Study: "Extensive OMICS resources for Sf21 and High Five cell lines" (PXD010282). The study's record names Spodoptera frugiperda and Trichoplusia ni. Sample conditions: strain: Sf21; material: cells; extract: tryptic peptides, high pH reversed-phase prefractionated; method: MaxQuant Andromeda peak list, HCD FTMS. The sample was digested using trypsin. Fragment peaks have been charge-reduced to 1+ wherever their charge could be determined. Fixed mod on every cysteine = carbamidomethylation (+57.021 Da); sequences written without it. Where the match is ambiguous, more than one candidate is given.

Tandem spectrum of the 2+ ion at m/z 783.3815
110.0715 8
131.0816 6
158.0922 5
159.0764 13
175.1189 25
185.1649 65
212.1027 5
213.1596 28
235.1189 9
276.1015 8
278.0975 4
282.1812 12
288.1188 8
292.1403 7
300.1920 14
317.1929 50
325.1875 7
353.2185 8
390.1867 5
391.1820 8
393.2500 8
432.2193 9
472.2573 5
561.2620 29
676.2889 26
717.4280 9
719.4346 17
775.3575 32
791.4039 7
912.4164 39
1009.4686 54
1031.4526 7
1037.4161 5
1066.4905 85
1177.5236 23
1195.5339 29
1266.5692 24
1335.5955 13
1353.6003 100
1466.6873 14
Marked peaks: 175.1189 [y1 +R], 317.1929 [y3 +AA], 432.2193 [y4 +D], 561.2620 [y5 +E], 676.2889 [y6 +D], 775.3575 [y7 +V], 912.4164 [y8 +H], 1009.4686 [y9 +P], 1066.4905 [y10 +G], 1195.5339 [y11 +E], 1266.5692 [y12 +A], 1353.6003 [y13 +S], 1466.6873 [y14 +I], 213.1596 [b2 +VI], 300.1920 [b3 +S], 791.4039 [b8], 158.0922 [y1-NH3], 1177.5236 [y11-H2O], 1335.5955 [y13-H2O], 282.1812 [b3-H2O], 353.2185 [b4-H2O], 185.1649 [a2], 131.0816 [internal SA-CO], 159.0764 [internal SA], 235.1189 [internal PH], 288.1188 [internal SAE], 292.1403 [internal GPH], 110.0715 [imm(H)]
Plausible peptides: {"VISAEGPHVDEDAAR": 0.99}
Mods: none | Formula: C65H104N20O25 | Calculated monoisotopic mass: 1564.7481 Da | Mass error: +0.2 ppm | Share of listed intensity explained: 89% | Bonds covered: 13 of 14 | Stretches of unproven order: none